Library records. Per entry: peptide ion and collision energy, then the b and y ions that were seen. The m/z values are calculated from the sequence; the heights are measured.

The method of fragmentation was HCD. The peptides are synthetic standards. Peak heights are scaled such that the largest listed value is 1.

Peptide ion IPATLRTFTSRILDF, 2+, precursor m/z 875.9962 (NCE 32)
mz = 166.086; relInt = 0.032; ann = y1,
mz = 211.144; relInt = 0.023; ann = b2,
mz = 281.113; relInt = 0.024; ann = y2,
mz = 282.181; relInt = 0.028; ann = b3,
mz = 383.229; relInt = 0.032; ann = b4,
mz = 622.859; relInt = 0.110; ann = b11^2,
mz = 652.414; relInt = 0.025; ann = b6,
mz = 679.401; relInt = 0.023; ann = b12^2,
mz = 735.943; relInt = 0.065; ann = b13^2,
mz = 770.928; relInt = 0.025; ann = y13^2,
mz = 793.457; relInt = 1.000; ann = b14^2,
mz = 819.454; relInt = 0.038; ann = y14^2,
mz = 998.531; relInt = 0.030; ann = y8,
mz = 1099.578; relInt = 0.027; ann = y9

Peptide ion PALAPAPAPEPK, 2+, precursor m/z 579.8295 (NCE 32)
mz = 147.113; relInt = 0.226; ann = y1,
mz = 169.097; relInt = 0.812; ann = b2,
mz = 244.166; relInt = 0.265; ann = y2,
mz = 282.181; relInt = 0.812; ann = b3,
mz = 353.218; relInt = 0.343; ann = b4,
mz = 403.724; relInt = 0.082; ann = y8^2,
mz = 470.261; relInt = 0.266; ann = y4,
mz = 521.308; relInt = 0.046; ann = b6,
mz = 638.351; relInt = 0.394; ann = y6,
mz = 709.388; relInt = 0.081; ann = y7,
mz = 806.441; relInt = 1.000; ann = y8,
mz = 877.478; relInt = 0.298; ann = y9,
mz = 990.562; relInt = 0.190; ann = y10,
mz = 1061.599; relInt = 0.082; ann = y11

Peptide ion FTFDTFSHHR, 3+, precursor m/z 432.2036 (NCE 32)
mz = 175.119; relInt = 0.568; ann = y1,
mz = 225.122; relInt = 0.107; ann = y3^2,
mz = 249.123; relInt = 0.398; ann = b2,
mz = 268.638; relInt = 0.137; ann = y4^2,
mz = 312.178; relInt = 0.557; ann = y2,
mz = 342.172; relInt = 0.224; ann = y5^2,
mz = 392.696; relInt = 0.456; ann = y6^2,
mz = 396.192; relInt = 0.008; ann = b3,
mz = 449.237; relInt = 0.414; ann = y3,
mz = 450.210; relInt = 0.385; ann = y7^2,
mz = 511.219; relInt = 0.016; ann = b4,
mz = 523.744; relInt = 0.338; ann = y8^2,
mz = 536.269; relInt = 1.000; ann = y4,
mz = 574.268; relInt = 0.140; ann = y9^2,
mz = 612.266; relInt = 0.008; ann = b5,
mz = 683.337; relInt = 0.558; ann = y5,
mz = 784.385; relInt = 0.535; ann = y6,
mz = 899.412; relInt = 0.668; ann = y7,
mz = 1046.480; relInt = 0.012; ann = y8

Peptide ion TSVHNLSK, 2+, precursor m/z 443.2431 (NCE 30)
mz = 147.113; relInt = 0.366; ann = y1,
mz = 189.087; relInt = 0.443; ann = b2,
mz = 234.145; relInt = 0.332; ann = y2,
mz = 288.155; relInt = 0.013; ann = b3,
mz = 299.669; relInt = 0.443; ann = y5^2,
mz = 326.674; relInt = 0.010; ann = b6^2,
mz = 349.203; relInt = 0.475; ann = y6^2,
mz = 392.719; relInt = 0.495; ann = y7^2,
mz = 425.214; relInt = 0.151; ann = b4,
mz = 461.272; relInt = 0.485; ann = y4,
mz = 539.257; relInt = 0.185; ann = b5,
mz = 598.331; relInt = 1.000; ann = y5,
mz = 652.341; relInt = 0.128; ann = b6,
mz = 697.399; relInt = 0.484; ann = y6,
mz = 739.373; relInt = 0.091; ann = b7,
mz = 784.431; relInt = 0.231; ann = y7

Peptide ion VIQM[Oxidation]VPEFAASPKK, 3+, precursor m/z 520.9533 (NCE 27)
mz = 147.113; relInt = 0.056; ann = y1,
mz = 213.160; relInt = 0.450; ann = b2,
mz = 230.150; relInt = 0.018; ann = y4^2,
mz = 265.668; relInt = 0.021; ann = y5^2,
mz = 301.187; relInt = 0.107; ann = y6^2,
mz = 341.218; relInt = 0.139; ann = b3,
mz = 372.261; relInt = 0.213; ann = y3,
mz = 374.721; relInt = 0.161; ann = y7^2,
mz = 459.293; relInt = 0.213; ann = y4,
mz = 487.769; relInt = 1.000; ann = y9^2,
mz = 488.254; relInt = 0.591; ann = b4,
mz = 530.330; relInt = 0.488; ann = y5,
mz = 537.303; relInt = 0.241; ann = y10^2,
mz = 587.322; relInt = 0.416; ann = b5,
mz = 601.367; relInt = 0.494; ann = y6,
mz = 610.821; relInt = 0.286; ann = y11^2,
mz = 674.850; relInt = 0.921; ann = y12^2,
mz = 731.392; relInt = 0.227; ann = y13^2,
mz = 748.435; relInt = 0.397; ann = y7,
mz = 813.417; relInt = 0.228; ann = b7,
mz = 877.478; relInt = 0.118; ann = y8,
mz = 960.486; relInt = 0.108; ann = b8,
mz = 974.531; relInt = 0.800; ann = y9,
mz = 1073.599; relInt = 0.145; ann = y10